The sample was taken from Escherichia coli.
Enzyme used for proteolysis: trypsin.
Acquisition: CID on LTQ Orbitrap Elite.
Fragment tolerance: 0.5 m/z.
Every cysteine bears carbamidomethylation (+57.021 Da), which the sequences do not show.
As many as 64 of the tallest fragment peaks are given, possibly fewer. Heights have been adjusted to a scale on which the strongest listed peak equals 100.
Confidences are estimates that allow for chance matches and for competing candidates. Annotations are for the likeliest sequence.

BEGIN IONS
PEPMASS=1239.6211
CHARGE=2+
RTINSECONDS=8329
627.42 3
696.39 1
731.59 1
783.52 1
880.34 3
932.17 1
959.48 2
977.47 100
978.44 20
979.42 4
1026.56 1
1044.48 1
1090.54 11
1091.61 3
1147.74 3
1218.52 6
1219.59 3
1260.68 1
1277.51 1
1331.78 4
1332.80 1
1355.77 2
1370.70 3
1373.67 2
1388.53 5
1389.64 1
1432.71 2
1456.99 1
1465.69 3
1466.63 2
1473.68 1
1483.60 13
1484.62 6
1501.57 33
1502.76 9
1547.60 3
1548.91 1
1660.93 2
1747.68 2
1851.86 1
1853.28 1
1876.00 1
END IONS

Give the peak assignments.
627.42 y5; 880.34 y8; 977.47 y9; 1090.54 y10; 1218.52 y11; 1331.78 y12; 1432.71 y13; 1547.60 y14; 1660.93 y15; 1388.53 b13; 1501.57 b14; 1851.86 b18; 1370.70 b13-H2O; 1483.60 b14-H2O; 978.44 y9 isotope; 1091.61 y10 isotope; 1219.59 y11 isotope; 1332.80 y12 isotope; 1389.64 b13 isotope; 1502.76 b14 isotope

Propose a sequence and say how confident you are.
{"SESDLAQSLDTLQLPPGVTMGYR": "99%"}

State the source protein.
NMN amidohydrolase-like protein YfaY (yfaY, P77808), residues 190 to 212.

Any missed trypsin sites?
No missed cleavages.